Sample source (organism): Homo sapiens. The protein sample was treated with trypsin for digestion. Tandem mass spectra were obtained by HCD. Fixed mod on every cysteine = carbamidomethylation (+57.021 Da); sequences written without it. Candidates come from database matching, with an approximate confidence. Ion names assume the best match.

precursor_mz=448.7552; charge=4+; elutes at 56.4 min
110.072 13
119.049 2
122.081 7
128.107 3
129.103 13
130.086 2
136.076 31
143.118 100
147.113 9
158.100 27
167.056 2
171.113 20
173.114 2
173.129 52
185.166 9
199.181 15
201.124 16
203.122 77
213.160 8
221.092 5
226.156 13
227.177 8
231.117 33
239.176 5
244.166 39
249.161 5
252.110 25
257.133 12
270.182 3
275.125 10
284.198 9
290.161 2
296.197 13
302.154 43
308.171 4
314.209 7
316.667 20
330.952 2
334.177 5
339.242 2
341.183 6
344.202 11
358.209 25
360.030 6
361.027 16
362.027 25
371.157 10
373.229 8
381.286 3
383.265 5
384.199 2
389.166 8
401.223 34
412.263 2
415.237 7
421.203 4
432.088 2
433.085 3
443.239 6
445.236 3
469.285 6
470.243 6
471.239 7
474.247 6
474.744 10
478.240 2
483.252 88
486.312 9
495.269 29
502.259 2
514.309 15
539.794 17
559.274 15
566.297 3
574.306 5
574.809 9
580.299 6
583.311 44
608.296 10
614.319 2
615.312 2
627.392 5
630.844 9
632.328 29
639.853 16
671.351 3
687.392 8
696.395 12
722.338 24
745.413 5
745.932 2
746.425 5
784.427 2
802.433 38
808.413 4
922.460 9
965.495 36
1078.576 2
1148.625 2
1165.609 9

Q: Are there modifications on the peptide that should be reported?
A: No, there is none to report.

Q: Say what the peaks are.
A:
  147.113 y1
  244.166 y2
  358.209 y3
  495.269 y4
  632.328 y5
  316.667 y5²⁺
  745.413 y6
  802.433 y7
  965.495 y8
  483.252 y8²⁺
  1078.576 y9
  539.794 y9²⁺
  1165.609 y10
  583.311 y10²⁺
  639.853 y11²⁺
  696.395 y12²⁺
  745.932 y13²⁺
  171.113 b2
  302.154 b3
  401.223 b4
  514.309 b5
  627.392 b6
  129.103 y1-H2O
  130.086 y1-NH3
  226.156 y2-H2O
  341.183 y3-NH3
  478.240 y4-NH3
  474.744 y8-NH3²⁺
  574.306 y10-H2O²⁺
  630.844 y11-H2O²⁺
  687.392 y12-H2O²⁺
  143.118 a2
  373.229 a4
  486.312 a5
  173.129 internal-LS-CO
  185.166 internal-VL-CO
  199.181 internal-LL-CO
  201.124 internal-LS
  203.122 internal-MV-CO
  213.160 internal-VL
  221.092 internal-YG
  227.177 internal-LL
  231.117 internal-MV
  252.110 internal-HN
  275.125 internal-HH
  296.197 internal-LLS-H2O
  308.171 internal-GLH
  314.209 internal-LLS
  334.177 internal-IYG
  344.202 internal-IMV
  389.166 internal-HHN
  471.239 internal-YGLH
  110.072 imm. H
  136.076 imm. Y

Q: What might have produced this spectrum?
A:
- GIMVLLSIYGLHHNPK [0.99]

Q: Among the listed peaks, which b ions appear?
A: b2, b3, b4, b5 and b6.

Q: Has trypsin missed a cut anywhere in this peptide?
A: None were missed.

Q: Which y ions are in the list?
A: y1, y2, y3, y4, y5, y6, y7, y8, y9, y10, y11, y12 and y13.

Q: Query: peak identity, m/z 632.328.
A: The ion observed at m/z 632.328 is y5. It represents the last 5 residues (HHNPK), charge 1+.